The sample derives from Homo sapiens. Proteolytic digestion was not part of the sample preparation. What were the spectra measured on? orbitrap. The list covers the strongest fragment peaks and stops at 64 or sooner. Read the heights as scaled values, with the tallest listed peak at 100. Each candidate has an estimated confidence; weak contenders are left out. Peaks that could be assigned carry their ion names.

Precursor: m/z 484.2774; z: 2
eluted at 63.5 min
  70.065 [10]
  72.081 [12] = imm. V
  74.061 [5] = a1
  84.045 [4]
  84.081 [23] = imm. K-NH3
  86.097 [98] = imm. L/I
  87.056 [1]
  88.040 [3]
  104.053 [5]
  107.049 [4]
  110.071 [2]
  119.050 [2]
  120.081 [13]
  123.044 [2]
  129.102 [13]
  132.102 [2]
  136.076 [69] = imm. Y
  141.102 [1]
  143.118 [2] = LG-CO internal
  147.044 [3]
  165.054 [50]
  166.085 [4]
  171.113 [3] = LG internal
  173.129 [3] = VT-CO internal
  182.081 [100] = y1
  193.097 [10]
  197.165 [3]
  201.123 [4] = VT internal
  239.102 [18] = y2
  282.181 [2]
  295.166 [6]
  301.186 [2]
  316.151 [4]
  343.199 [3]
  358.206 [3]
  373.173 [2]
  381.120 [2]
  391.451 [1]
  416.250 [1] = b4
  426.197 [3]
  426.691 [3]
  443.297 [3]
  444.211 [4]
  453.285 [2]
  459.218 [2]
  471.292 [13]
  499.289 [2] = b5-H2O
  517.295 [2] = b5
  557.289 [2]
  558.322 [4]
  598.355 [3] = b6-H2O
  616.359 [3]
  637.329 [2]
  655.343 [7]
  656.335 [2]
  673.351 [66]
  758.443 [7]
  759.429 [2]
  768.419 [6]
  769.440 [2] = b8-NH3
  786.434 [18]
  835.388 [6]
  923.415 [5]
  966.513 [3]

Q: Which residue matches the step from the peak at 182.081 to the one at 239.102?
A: A residue mass of 57.021, that of glycine (G), matches the observed gap of 57.021.

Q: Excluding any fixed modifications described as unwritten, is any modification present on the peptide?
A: No reportable modification.

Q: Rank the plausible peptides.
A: TSKVTVLGY
How sure: very high, 99%
Probable second peptide in the scan: KTAGLSDLY (2+, m/z 484.26): y2 295.166, b3 301.186, b4 358.206, b5 471.292, b6 558.322, b7 673.351, b8 786.434